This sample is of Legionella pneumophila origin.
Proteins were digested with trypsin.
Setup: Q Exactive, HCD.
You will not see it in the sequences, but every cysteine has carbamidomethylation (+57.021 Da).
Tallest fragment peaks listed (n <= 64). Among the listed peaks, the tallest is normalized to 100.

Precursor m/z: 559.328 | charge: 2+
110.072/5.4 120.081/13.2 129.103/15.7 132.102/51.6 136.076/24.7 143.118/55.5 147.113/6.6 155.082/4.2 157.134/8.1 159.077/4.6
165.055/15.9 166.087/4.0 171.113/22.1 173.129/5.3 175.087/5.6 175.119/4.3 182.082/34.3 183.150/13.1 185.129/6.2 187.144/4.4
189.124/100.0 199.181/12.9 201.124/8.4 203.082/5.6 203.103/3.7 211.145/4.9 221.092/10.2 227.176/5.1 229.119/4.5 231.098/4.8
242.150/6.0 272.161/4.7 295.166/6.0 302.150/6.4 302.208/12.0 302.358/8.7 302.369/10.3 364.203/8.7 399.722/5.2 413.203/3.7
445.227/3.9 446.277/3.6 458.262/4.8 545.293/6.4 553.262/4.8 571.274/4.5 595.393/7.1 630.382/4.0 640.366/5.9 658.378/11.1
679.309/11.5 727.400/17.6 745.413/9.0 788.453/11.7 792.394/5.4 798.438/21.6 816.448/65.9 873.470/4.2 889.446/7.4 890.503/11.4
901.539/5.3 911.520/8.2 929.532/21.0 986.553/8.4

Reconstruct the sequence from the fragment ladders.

The neutral mass is 1116.641 Da for the 2+ precursor at m/z 559.328.

Beginning at water plus a proton (19.018), read the y ions from the C-terminus:
y1 132.102: +113.084 = L/I
y2 189.124: +57.022 = G
y3 302.208: +113.084 = L/I
Step from the final y ion to the whole peptide (MH+): 815.44 = a gap (residues unknown)

With a proton (1.007) as the starting point, the b ladder from the N-terminus reads:
b(n) 458.262: +457.255 = a gap (residues unknown)
b(n) 545.293: +87.031 = S
b(n) 658.378: +113.085 = L/I
b(n) 745.413: +87.035 = S
b(n) 816.448: +71.035 = A
b(n) 929.532: +113.084 = L/I
b(n) 986.553: +57.021 = G
Beyond the last b ion, up to the whole peptide (MH+, less water): 113.09 = L/I

Together the steps give <457.255>SLSALGL, with each open stretch written as its mass. Any L could be I.

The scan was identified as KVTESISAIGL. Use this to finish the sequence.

457.255 Da is KVTE, whose residues add up to 457.254.
The whole peptide comes to 1116.639 Da, against 1116.641 measured.

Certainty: confident
Fragment annotation: 189.124 y2 | 816.448 b8 | 132.102 y1 | 171.113 y2-H2O | 798.438 b8-H2O | 929.532 b9 | 727.400 b7-H2O | 302.208 y3 | 788.453 a8 | 658.378 b6 | 745.413 b7 | 364.203 b7-H2O²⁺ | 201.124 internal VT | 986.553 b10 | 911.520 b9-H2O | 157.134 internal AI-CO | 545.293 b5 | 185.129 internal AI | 242.150 internal AIG | 640.366 b6-H2O | 173.129 internal VT-CO | 901.539 a9 | 399.722 b8-H2O²⁺ | 211.145 b2-NH3 | 458.262 b4 | 231.098 internal TE | 272.161 internal ISA | 159.077 internal SA | 630.382 a6 | 203.103 internal TE-CO